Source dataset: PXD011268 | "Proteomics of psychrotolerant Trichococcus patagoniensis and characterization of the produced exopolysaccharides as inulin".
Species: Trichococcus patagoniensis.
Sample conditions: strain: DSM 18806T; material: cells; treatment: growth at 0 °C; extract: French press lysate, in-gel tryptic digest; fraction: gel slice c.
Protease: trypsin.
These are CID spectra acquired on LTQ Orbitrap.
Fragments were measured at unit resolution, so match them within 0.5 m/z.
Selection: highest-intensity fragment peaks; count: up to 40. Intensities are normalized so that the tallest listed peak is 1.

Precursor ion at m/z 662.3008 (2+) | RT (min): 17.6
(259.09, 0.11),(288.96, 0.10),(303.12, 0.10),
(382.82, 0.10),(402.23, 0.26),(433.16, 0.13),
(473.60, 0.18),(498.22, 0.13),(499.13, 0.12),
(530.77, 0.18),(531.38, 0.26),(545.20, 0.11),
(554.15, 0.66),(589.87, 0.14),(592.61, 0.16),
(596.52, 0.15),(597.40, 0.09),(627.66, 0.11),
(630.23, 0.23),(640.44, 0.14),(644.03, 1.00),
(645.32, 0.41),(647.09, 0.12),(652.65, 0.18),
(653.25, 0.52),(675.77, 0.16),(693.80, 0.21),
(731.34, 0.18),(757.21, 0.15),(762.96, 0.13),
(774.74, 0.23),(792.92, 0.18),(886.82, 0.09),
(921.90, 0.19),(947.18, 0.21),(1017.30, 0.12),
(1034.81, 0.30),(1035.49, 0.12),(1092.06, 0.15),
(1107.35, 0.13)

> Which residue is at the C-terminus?
Residue: arginine (R).

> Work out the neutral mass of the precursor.
Neutral mass: 1322.587 Da; formula: (m/z − 1.00728) × 2.

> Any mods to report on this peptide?
Affirmative: carbamidomethylation on C3.

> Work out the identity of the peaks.
288.96: y3 +GGR; 630.23: y6 +VEL; 731.34: y7 +T; 947.18: y9 +DT; 1107.35: y10 +C[+57.0215]; 554.15: y10²⁺; 693.80: b6; 792.92: b7 +V; 921.90: b8 +E; 1092.06: b10 +LG; 1017.30: b9-H2O; 653.25: p-H2O²⁺

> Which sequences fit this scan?
SEC[+57.0215]DTTVELGGR, 0.99

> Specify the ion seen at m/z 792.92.
The signal at m/z 792.92 corresponds to b7, namely the first 7 residues (SECDTTV), charge 1+.

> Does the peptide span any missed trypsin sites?
No missed sites.